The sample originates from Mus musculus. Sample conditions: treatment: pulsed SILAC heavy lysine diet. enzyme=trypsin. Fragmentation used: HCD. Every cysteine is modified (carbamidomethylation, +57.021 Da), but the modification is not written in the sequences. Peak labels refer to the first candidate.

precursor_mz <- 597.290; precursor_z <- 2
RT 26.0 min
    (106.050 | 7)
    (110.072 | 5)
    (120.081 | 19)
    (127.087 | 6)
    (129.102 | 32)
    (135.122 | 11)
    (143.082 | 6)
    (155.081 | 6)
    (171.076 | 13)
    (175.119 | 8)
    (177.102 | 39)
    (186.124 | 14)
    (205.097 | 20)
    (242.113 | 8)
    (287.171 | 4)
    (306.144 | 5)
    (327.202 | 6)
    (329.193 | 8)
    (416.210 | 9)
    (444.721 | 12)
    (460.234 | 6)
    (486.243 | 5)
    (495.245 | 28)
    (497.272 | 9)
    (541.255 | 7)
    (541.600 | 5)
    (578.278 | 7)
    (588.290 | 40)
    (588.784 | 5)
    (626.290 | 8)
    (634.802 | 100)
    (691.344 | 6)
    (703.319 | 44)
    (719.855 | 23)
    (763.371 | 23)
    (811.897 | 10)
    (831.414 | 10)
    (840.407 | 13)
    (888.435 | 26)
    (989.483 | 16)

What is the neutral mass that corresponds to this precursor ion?
Take the m/z, subtract 1.00728, multiply what remains by 2, and you get 1192.565 Da.

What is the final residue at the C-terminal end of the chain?
R, arginine.

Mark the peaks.
y1 +R = 175.119, y3 +GP = 329.193, y4 +M = 460.234, y6 +GA = 588.290, y7 +D = 703.319, y8 +K = 831.414, y8^2 = 416.210, y9 +G = 888.435, y9^2 = 444.721, y10 +T = 989.483, y10^2 = 495.245, b2 +GF = 205.097, b3 +T = 306.144, y10-H2O^2 = 486.243, a2 = 177.102, int GP-CO = 127.087, int GP = 155.081, int GK = 186.124, int TGK = 287.171, immonium F = 120.081

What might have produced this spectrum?
GFTGKDGAMGPR (99%)

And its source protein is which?
Collagen alpha-1(XII) chain (Col12a1, Q60847), residues 2844 to 2855.

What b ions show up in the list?
b2 and b3.

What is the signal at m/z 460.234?
At m/z 460.234: y4, corresponding to the last 4 residues (MGPR), charge 1+.